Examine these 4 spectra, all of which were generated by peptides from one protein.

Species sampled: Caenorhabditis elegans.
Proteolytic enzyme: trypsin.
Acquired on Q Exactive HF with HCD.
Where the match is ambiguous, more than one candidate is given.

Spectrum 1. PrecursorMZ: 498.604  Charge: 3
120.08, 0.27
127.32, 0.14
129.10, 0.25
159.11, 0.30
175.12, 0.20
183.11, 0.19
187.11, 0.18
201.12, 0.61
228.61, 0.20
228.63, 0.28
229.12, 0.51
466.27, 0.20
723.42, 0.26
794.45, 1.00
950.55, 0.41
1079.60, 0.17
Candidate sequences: {"IDSVEGVASAVYKR": 0.99}
Peaks accounted for: [(159.11, "int. SV-CO"), (175.12, "y1"), (187.11, "int. SV"), (201.12, "a2"), (229.12, "b2"), (466.27, "y3"), (723.42, "y6"), (794.45, "y7"), (950.55, "y9"), (1079.60, "y10")]

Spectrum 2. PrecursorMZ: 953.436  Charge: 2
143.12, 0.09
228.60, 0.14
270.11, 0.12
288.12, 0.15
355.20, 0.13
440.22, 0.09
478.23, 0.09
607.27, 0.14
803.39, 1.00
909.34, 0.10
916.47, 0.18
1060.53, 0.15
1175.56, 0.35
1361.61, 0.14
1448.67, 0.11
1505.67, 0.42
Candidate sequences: {"ETGIGSGEDGSLPVESSER": 0.99}
Peaks accounted for: [(270.11, "b3-H2O"), (288.12, "b3"), (355.20, "int. GSLP"), (440.22, "b5-H2O"), (478.23, "y4"), (607.27, "y5"), (803.39, "y7"), (916.47, "y8"), (1060.53, "y10"), (1175.56, "y11"), (1361.61, "y13"), (1448.67, "y14"), (1505.67, "y15")]

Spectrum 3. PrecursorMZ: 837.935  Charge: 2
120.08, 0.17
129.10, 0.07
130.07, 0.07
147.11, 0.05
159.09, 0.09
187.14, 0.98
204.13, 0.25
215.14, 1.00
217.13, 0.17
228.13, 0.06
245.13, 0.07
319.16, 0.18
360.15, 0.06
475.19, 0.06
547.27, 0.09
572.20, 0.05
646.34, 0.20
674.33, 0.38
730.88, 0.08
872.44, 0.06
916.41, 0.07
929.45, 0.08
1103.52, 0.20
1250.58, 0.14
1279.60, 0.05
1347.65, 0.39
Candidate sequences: {"TILPFDDNIVDIDGK": 0.99}
Peaks accounted for: [(120.08, "imm F"), (129.10, "y1-H2O"), (147.11, "y1"), (187.14, "a2"), (204.13, "y2"), (215.14, "b2"), (217.13, "int. PF-CO"), (228.13, "int. NI"), (245.13, "int. PF"), (319.16, "y3"), (360.15, "int. PFD"), (475.19, "int. PFDD"), (547.27, "y5"), (646.34, "y6"), (674.33, "y12++"), (1103.52, "y10"), (1347.65, "y12")]

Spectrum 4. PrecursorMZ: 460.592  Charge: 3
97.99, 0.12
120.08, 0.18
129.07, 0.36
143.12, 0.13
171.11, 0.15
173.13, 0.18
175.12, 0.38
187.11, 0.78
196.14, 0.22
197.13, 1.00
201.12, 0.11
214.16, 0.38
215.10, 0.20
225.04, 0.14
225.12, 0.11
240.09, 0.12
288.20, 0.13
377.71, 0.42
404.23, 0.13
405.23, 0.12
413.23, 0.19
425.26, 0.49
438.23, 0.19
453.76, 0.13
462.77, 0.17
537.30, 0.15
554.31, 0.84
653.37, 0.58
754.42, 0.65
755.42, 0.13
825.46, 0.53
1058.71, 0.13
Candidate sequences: {"QIDVVATVEHLR": 0.99}
Peaks accounted for: [(143.12, "int. VA-CO"), (171.11, "int. VA"), (173.13, "int. TV-CO"), (175.12, "y1"), (187.11, "int. DV-CO"), (201.12, "int. TV"), (214.16, "a2"), (215.10, "int. DV"), (225.12, "b2-NH3"), (288.20, "y2"), (377.71, "y6++"), (404.23, "y7-H2O++"), (413.23, "y7++"), (425.26, "y3"), (438.23, "b4-H2O"), (453.76, "y8-H2O++"), (462.77, "y8++"), (537.30, "b5-H2O"), (554.31, "y4"), (653.37, "y5"), (754.42, "y6"), (825.46, "y7")]

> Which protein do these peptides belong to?
Receptor-type tyrosine-protein phosphatase-like ida-1 (ida-1, G5EGJ5).

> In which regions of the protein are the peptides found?
IDSVEGVASAVYKR (352-365), ETGIGSGEDGSLPVESSER (379-397), TILPFDDNIVDIDGK (531-545), QIDVVATVEHLR (722-733).

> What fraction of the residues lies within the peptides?
8%, that is 60 of 767 residues.